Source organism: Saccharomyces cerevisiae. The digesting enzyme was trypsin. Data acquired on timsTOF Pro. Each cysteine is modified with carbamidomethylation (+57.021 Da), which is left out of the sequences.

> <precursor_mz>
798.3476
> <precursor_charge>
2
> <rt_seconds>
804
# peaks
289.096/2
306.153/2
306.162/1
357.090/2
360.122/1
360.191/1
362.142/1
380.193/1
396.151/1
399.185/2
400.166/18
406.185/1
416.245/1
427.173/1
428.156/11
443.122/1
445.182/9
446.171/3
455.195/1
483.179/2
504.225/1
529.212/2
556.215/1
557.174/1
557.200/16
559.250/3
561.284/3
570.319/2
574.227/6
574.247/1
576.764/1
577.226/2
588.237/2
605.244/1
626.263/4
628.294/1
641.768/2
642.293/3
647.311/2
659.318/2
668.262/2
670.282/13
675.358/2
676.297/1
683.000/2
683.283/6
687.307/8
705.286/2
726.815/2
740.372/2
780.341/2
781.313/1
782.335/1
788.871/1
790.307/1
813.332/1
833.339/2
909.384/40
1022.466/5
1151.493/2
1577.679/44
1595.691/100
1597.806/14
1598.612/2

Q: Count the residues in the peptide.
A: 14 residues in total.

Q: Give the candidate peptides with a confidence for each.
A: QCGVELPEGGYCAR 99%

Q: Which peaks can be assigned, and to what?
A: y3 = 406.185; y5 = 626.263; y6 = 683.283; y8 = 909.384; y8²⁺ = 455.195; y9 = 1022.466; y10 = 1151.493; b2 = 289.096; b4 = 445.182; b5 = 574.227; b6 = 687.307; b4-H2O = 427.173; b4-NH3 = 428.156; b5-H2O = 556.215; b5-NH3 = 557.200; b6-NH3 = 670.282; a6 = 659.318; precursor = 1595.691; internal CGVE = 446.171